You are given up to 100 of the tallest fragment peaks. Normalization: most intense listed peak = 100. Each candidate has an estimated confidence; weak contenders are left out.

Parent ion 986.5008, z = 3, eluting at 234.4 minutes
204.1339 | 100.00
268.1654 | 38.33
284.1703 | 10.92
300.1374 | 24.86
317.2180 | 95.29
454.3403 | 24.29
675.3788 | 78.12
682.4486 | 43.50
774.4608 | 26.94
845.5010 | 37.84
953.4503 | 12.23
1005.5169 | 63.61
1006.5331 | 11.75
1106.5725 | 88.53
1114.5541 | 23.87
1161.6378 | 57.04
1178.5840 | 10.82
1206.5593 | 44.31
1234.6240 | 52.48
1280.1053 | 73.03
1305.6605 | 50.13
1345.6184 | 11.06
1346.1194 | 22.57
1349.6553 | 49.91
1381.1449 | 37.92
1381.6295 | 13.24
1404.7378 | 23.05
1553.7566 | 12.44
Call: KVIIDIGYNSSDVGFDGATC[Carbamidomethyl]AVMNIIGK [probable]
Chemical formula: C129H209N33O42S2; Precursor error: +4.4 ppm; Backbone bonds with an ion: 13 of 27; From protein: S-adenosylmethionine synthase (metK, Q88D60); Location: 72-99; Species: Pseudomonas putida; Observed mass: 2956.481 Da
Interpreted peaks: 204.1339 is y2, 317.2180 is y3, 1106.5725 is y10, 675.3788 is y6, 1005.5169 is y9, 1234.6240 is y12, 1305.6605 is b12, 1349.6553 is y13, 682.4486 is b6, 845.5010 is y8, 774.4608 is y7, 454.3403 is b4, 1404.7378 is b13, 1553.7566 is y15

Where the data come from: Taxonomy: Pseudomonas putida KT2440. Proteins were digested with trypsin. Mass spectrometer used: LTQ Orbitrap XL.